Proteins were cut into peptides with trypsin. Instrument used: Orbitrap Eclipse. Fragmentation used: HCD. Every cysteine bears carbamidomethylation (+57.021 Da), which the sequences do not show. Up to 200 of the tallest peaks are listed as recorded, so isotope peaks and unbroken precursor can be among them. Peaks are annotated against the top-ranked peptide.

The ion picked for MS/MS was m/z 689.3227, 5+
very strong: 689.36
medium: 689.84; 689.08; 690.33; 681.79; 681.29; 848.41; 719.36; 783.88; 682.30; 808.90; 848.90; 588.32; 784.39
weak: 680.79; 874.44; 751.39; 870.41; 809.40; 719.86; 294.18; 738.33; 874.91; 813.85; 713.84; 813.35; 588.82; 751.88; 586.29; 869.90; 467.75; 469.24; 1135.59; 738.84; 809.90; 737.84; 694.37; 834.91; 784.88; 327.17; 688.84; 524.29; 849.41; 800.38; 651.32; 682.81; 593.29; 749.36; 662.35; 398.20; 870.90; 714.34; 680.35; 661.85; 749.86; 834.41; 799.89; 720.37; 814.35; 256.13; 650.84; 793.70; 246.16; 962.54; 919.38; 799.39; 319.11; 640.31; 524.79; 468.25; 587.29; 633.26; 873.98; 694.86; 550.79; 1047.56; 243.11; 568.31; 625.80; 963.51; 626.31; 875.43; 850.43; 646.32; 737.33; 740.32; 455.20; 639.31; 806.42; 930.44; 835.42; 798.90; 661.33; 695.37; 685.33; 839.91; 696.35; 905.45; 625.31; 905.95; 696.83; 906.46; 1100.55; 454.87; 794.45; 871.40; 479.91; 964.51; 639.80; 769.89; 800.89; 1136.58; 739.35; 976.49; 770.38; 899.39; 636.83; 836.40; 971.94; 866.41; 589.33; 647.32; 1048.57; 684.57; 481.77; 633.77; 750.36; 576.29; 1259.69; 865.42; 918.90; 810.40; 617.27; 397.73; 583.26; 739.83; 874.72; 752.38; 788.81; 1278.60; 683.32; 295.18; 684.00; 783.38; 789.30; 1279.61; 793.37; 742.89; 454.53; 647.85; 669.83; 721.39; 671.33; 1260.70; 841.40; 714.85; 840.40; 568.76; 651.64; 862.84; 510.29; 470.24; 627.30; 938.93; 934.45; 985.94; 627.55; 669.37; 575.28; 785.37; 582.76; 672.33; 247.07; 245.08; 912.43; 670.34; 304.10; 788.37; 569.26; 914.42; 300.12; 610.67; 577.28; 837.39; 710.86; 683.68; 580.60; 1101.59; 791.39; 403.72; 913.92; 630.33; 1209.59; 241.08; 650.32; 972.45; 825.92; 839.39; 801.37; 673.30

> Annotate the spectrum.
  294.18 y2
  593.29 y5
  721.39 y6
  850.43 y7
  963.51 y8
  550.79 y9^2
  650.84 y11^2
  694.37 y12^2
  751.39 y13^2
  808.90 y14^2
  938.93 y16^2
  669.37 b6
  806.42 b7
  403.72 b7^2
  467.75 b8^2
  1047.56 b9
  524.29 b9^2
  588.32 b10^2
  661.85 b11^2
  719.36 b12^2
  479.91 b12^3
  783.88 b13^2
  848.41 b14^2
  913.92 b15^2
  575.28 y5-18
  799.89 y14-18^2
  800.38 y14-17^2
  839.39 b14-18^2
  300.12 int PSD
  295.18 y2 13C
  468.25 b8^2 13C
  524.79 b9^2 13C
  588.82 b10^2 13C
  662.35 b11^2 13C
  694.86 y12^2 13C
  695.37 y12^2 13C2
  719.86 b12^2 13C
  720.37 b12^2 13C2
  751.88 y13^2 13C
  752.38 y13^2 13C2
  784.39 b13^2 13C
  784.88 b13^2 13C2
  800.89 y14-17^2 13C
  809.40 y14^2 13C
  809.90 y14^2 13C2
  810.40 y14^2 13C3
  848.90 b14^2 13C
  849.41 b14^2 13C2
  914.42 b15^2 13C
  964.51 y8 13C
  1048.57 b9 13C

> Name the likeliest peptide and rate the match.
VSTRPQHQIQFDEEMDNSSLHLEKPSDFK
Reliability: high

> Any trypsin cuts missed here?
None present.

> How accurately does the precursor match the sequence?
The calculated m/z is 689.3325, so the error is -14.2 ppm.

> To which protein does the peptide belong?
Small ribosomal subunit protein mS31 (Mrps31, A0A061IIF5), residues 209 to 237.